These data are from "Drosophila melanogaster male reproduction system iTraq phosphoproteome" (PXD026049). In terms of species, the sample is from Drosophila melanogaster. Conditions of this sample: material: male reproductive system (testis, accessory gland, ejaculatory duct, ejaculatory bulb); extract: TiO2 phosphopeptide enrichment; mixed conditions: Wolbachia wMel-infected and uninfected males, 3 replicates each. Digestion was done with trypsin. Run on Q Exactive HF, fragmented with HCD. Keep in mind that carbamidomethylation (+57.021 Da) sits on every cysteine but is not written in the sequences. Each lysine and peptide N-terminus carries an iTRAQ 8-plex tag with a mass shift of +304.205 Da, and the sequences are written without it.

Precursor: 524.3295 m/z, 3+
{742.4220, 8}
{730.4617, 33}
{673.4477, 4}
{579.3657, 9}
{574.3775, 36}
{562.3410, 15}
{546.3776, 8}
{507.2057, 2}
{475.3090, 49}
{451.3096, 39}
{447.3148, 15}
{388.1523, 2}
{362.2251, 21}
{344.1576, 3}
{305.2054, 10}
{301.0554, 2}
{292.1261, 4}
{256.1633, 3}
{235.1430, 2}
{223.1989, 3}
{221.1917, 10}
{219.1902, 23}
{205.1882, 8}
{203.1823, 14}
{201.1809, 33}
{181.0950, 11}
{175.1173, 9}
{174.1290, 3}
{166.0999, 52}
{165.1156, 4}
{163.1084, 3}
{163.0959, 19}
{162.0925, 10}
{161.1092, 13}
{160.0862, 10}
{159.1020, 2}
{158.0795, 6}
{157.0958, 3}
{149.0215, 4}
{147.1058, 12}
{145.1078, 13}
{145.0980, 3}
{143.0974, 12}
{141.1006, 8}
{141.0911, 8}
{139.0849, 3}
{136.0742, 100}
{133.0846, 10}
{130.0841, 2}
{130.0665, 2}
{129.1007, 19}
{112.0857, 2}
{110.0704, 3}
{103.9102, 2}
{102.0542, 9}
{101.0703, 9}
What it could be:
1) GLVVGVYQK [0.99]
PTMs: only the fixed ones | Formula: C59[13C]14H123N17[15N]2O18 | Monoisotopic mass: 1569.9704 Da | Matched intensity: 49% | Bonds covered: 8 of 8 | Species: Drosophila melanogaster | Neutral mass: 1569.967 Da | Order taken from the database: none
Explained peaks:
{742.4220, 8} y3
{730.4617, 33} b5
{673.4477, 4} b4
{579.3657, 9} y2
{574.3775, 36} b3
{562.3410, 15} y2-NH3
{546.3776, 8} a3
{507.2057, 2} ?
{475.3090, 49} b2
{451.3096, 39} y1
{447.3148, 15} a2
{388.1523, 2} ?
{362.2251, 21} b1
{344.1576, 3} ?
{305.2054, 10} whole tag
{301.0554, 2} ?
{292.1261, 4} ?
{256.1633, 3} ?
{235.1430, 2} ?
{223.1989, 3} ?
{221.1917, 10} ?
{219.1902, 23} ?
{205.1882, 8} ?
{203.1823, 14} ?
{201.1809, 33} ?
{181.0950, 11} ?
{175.1173, 9} ?
{174.1290, 3} ?
{166.0999, 52} ?
{165.1156, 4} ?
{163.1084, 3} ?
{163.0959, 19} ?
{162.0925, 10} ?
{161.1092, 13} ?
{160.0862, 10} ?
{159.1020, 2} ?
{158.0795, 6} ?
{157.0958, 3} ?
{149.0215, 4} ?
{147.1058, 12} ?
{145.1078, 13} ?
{145.0980, 3} ?
{143.0974, 12} ?
{141.1006, 8} ?
{141.0911, 8} ?
{139.0849, 3} ?
{136.0742, 100} imm(Y)
{133.0846, 10} ?
{130.0841, 2} ?
{130.0665, 2} ?
{129.1007, 19} ?
{112.0857, 2} ?
{110.0704, 3} ?
{103.9102, 2} ?
{102.0542, 9} ?
{101.0703, 9} imm(Q)